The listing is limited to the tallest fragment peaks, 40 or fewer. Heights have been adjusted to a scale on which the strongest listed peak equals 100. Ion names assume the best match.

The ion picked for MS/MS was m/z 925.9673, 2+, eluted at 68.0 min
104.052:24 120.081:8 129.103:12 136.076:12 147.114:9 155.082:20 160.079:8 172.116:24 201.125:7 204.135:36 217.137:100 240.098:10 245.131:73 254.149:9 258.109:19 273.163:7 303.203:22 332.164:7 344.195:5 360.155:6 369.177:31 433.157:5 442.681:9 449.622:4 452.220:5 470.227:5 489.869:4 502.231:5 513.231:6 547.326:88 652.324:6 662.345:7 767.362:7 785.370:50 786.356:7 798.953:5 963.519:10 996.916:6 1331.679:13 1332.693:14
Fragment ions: 147.114 is y1+, 204.135 is y2+, 303.203 is y3+, 547.326 is y5+, 662.345 is y6+, 963.519 is y9+, 1331.679 is y13+, 245.131 is b2+, 332.164 is b3+, 129.103 is y1-H2O+, 502.231 is b5-H2O+, 217.137 is a2+, 155.082 is PG internal, 201.125 is IS internal, 254.149 is PGV internal, 344.195 is PFV internal, 360.155 is DPF internal, 369.177 is PGVD internal, 470.227 is PGVDT internal, 104.052 is immonium M, 120.081 is immonium F, 1332.693 is y13+ isotope
Proposed peptides:
1. MISSTPGVDTSLDPFVGK (99%)
Theoretical neutral mass: 1849.9132 Da; Bond coverage: 9 of 17; From protein: Uncharacterized protein (HMPREF9195_01512, A0AA87NTU1); Location: 341-358; Residues whose order the peaks leave open: M1-I2, S4-T5, P6-D9, T10-L12, P14-F15

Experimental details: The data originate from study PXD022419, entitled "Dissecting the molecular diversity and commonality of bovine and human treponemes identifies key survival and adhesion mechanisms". Sample conditions: organism: Treponema sp. T19; material: cell pellet. The digestion used trypsin. The instrument in this experiment was Q Exactive.